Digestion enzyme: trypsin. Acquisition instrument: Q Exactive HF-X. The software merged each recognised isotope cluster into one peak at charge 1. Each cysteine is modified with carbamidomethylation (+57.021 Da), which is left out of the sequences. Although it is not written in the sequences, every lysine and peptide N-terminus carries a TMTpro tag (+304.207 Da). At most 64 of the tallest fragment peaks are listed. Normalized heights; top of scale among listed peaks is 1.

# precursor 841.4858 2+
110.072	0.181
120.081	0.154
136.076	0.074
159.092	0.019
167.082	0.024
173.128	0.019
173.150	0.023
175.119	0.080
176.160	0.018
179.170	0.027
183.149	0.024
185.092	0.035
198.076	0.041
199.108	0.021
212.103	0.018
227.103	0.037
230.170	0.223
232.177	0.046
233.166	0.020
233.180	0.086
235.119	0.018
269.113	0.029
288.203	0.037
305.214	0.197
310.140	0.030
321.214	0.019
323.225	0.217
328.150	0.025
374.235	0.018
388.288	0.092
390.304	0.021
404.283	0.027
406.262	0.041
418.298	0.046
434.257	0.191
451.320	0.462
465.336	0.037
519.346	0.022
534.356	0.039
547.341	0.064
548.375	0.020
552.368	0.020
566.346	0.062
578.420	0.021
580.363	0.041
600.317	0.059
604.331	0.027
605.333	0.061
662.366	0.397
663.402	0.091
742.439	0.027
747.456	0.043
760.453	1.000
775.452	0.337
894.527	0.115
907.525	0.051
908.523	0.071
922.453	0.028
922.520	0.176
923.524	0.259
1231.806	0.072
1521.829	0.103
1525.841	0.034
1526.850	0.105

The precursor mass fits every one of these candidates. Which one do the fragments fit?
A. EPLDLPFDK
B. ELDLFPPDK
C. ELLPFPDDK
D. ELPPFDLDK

B. Tally of matched b and y ions: 3 for A, 10 for B, 4 for C and 4 for D.

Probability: 99%
Fragment matches: 451.32 -> y1, 566.35 -> y2, 663.40 -> y3, 760.45 -> y4, 907.53 -> y5, 434.26 -> b1, 547.34 -> b2, 662.37 -> b3, 775.45 -> b4, 922.52 -> b5, 742.44 -> y4-H2O, 406.26 -> a1, 519.35 -> a2, 747.46 -> a4, 894.53 -> a5, 310.14 -> internal PPD, 120.08 -> imm(F), 305.21 -> cleaved tag